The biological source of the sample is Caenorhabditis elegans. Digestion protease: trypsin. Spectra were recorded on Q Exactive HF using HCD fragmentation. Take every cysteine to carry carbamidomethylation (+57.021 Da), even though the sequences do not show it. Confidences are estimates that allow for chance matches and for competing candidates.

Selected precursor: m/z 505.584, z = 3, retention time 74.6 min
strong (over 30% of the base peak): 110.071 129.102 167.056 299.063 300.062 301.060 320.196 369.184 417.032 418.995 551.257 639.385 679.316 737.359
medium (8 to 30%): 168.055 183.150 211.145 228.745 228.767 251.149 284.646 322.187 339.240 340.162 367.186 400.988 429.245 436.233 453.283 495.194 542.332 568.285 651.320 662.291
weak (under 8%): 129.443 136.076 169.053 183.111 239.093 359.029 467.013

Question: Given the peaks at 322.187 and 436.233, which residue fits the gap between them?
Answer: The gap amounts to 114.046; the matching residue is asparagine (N) at residue mass 114.043.

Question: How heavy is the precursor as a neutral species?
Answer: 1513.730 Da, found by subtracting 1.00728 from the m/z and multiplying the difference by 3.

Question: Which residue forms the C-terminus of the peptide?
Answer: That is valine (V).

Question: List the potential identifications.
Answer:
- ALHNDQVPLKNS(ph)V: 0.99

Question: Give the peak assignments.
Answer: {"y6": 737.359, "y6++": 369.184, "b3": 322.187, "b4": 436.233, "b5": 551.257, "b6": 679.316, "b6++": 340.162, "y4-H3PO4": 429.245, "y5-H3PO4": 542.332, "y6-H3PO4": 639.385, "y6-H3PO4++": 320.196, "b6-NH3": 662.291, "a6": 651.320, "internal PLK": 339.240, "internal PLKN": 453.283, "internal HNDQ": 495.194, "Imm-H": 110.071}

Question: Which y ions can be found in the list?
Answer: y6.

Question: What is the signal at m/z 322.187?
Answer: Identity of m/z 322.187: b3 - the first 3 residues (ALH), charge 1+.